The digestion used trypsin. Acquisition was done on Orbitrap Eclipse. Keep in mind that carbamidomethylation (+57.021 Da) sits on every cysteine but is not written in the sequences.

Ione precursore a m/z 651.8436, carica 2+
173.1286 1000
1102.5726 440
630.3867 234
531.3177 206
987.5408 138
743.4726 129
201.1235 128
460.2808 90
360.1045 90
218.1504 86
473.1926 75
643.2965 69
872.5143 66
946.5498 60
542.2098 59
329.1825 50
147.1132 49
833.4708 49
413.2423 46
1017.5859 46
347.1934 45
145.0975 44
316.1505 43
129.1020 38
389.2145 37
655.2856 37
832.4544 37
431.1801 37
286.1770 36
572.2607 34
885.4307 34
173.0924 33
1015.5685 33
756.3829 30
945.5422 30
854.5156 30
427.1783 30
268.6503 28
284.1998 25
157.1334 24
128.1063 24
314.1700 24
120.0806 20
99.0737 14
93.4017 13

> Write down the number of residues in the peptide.
A total of 12 residues.

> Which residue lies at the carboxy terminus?
K, lysine.

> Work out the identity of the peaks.
ion	m/z
y1-18	129.1020
y1	147.1132
a2	173.1286
b2	201.1235
y2	218.1504
int(IVA)	284.1998
b3	316.1505
y3-18	329.1825
y3	347.1934
int(DDE)	360.1045
int(EIVA)	413.2423
b4	431.1801
y4	460.2808
int(IDDE)	473.1926
y5	531.3177
b5-18	542.2098
y6	630.3867
b6-18	655.2856
y7	743.4726
y8-18	854.5156
y8	872.5143
y9	987.5408
y10	1102.5726

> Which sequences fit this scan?
#1 SIDDEIVALEAK	0.99

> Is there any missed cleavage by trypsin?
The peptide contains none.